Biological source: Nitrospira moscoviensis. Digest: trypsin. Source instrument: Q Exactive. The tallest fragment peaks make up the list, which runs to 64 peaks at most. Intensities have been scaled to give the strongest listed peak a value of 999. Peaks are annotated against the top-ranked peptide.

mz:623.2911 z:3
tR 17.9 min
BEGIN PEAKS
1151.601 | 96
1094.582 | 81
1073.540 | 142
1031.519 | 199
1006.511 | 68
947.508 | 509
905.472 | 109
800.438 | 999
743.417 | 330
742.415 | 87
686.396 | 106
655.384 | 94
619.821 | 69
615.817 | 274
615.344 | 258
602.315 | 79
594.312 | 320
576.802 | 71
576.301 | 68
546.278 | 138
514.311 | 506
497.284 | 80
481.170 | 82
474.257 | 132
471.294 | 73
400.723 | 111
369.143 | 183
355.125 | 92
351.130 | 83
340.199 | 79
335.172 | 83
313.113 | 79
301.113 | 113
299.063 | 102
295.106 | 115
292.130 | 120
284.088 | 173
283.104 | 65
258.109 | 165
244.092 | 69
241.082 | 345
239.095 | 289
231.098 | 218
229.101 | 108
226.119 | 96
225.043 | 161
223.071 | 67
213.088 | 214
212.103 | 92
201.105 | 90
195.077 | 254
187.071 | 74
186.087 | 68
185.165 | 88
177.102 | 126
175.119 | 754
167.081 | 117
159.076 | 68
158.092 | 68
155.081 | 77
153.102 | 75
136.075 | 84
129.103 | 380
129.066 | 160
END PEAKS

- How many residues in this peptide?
  It contains 18 residues.

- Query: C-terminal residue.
  Arginine, written R.

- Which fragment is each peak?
  175.119 y1; 514.311 y4; 686.396 y6; 743.417 y7; 800.438 y8; 400.723 y8++; 947.508 y9; 474.257 y9++; 1094.582 y10; 1151.601 y11; 576.301 y11++; 619.821 y12++; 158.092 y1-NH3; 497.284 y4-NH3; 241.082 b2-H2O; 369.143 b3-H2O; 231.098 a2; 129.066 GA internal; 159.076 AS internal; 186.087 QG internal; 187.071 DA internal; 212.103 PN internal; 244.092 GDA internal; 258.109 EQ internal; 292.130 SGF internal; 301.113 QGD internal; 340.199 PNK internal; 576.802 y11++ isotope

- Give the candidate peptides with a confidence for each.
  EEQGDASGFFGGATPNKR - confident, 99%

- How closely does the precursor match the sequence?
  The theoretical value, m/z 623.2905, yields a relative error of +1.0 ppm.